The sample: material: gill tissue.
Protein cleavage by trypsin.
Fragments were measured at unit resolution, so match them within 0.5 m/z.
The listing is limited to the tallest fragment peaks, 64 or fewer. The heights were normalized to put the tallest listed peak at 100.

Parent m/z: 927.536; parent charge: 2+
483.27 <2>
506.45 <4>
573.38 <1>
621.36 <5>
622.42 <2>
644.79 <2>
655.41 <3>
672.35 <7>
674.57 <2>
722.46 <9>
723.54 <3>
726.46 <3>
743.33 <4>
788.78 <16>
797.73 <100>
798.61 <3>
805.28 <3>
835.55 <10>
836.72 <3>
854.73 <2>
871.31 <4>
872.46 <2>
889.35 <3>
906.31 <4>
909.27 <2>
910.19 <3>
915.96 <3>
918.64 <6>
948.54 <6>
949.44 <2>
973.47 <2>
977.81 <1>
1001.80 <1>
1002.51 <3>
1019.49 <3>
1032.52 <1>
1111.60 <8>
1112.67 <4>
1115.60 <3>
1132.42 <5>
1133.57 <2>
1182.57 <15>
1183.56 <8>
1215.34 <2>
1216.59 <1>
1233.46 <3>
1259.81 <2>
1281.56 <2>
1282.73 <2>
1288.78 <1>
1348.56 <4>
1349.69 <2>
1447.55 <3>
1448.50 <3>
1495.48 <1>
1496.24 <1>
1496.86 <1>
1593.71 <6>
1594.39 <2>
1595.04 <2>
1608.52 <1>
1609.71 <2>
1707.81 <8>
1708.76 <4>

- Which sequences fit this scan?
  LFPTNVAYLLTDFLVK - 0.90

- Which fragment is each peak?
  506.45 → y4
621.36 → y5
622.42 → y5 isotope
655.41 → b6-NH3
672.35 → b6
722.46 → y6
723.54 → y6 isotope
726.46 → b7-NH3
743.33 → b7
788.78 → y14-H2O 2+ or y14-NH3 2+
797.73 → y14 2+
835.55 → y7
836.72 → y7 isotope
889.35 → b8-NH3
906.31 → b8
918.64 → p-H2O 2+
948.54 → y8
949.44 → y8 isotope
1002.51 → b9-NH3
1019.49 → b9
1111.60 → y9
1112.67 → y9 isotope
1115.60 → b10-NH3
1132.42 → b10
1133.57 → b10 isotope
1182.57 → y10
1183.56 → y10 isotope
1233.46 → b11
1281.56 → y11
1282.73 → y11 isotope
1348.56 → b12
1349.69 → b12 isotope
1593.71 → y14
1707.81 → b15
1708.76 → b15 isotope

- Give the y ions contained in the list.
  y4, y5, y6, y7, y8, y9, y10, y11 and y14.

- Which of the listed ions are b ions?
  b6, b7, b8, b9, b10, b11, b12 and b15.